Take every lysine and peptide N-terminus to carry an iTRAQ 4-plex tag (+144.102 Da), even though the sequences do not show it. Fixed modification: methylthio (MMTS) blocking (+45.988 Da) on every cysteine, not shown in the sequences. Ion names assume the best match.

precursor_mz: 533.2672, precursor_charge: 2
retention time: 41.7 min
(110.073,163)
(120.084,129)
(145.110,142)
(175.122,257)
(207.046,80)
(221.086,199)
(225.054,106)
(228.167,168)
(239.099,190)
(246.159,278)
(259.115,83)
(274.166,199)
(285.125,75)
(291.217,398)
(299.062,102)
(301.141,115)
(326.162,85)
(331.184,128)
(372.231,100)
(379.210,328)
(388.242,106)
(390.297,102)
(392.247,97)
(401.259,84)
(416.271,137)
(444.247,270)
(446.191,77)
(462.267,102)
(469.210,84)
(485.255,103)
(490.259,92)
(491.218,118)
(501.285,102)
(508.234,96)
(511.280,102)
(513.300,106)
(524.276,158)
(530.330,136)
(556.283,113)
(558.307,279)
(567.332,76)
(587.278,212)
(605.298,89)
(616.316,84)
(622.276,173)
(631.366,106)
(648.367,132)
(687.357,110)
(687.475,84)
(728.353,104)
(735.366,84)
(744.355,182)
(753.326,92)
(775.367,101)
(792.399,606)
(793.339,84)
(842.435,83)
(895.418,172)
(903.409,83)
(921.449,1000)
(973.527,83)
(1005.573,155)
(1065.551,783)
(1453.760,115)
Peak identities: y_1+ +R at 175.122 | y_3+ +GF at 379.210 | y_6+ +LNE at 735.366 | y_7+ +G at 792.399 | b_4+ at 558.307 | b_6+ +EG at 744.355 | y_4-NH3+ at 491.218 | y_7-NH3+ at 775.367 | a_1+ at 246.159 | precursor-H2O++ at 524.276 | precursor+ at 1065.551 | immonium F at 120.084 | intact tag at 145.110
Candidate: EGLNEGFR
Confidence: 0.99
Modified residues: only the fixed ones
Formula: C43[13C]3H72N13[15N]O15
Calculated monoisotopic mass: 1064.5373 Da
Matched intensity: 33%
Cleavages seen: 6 of 7
Observed mass: 1064.520 Da

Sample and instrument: The sample under study is from Acidithiobacillus ferrooxidans ATCC 53993. Sample conditions: strain: ATCC 53993; material: cells; itraq mix: control (114), adapted to 100 mM CdSO4 (115), 60 min shock in 75 mM CdSO4 (116). Peptides were produced with trypsin as the protease. Data were collected on TripleTOF 5600.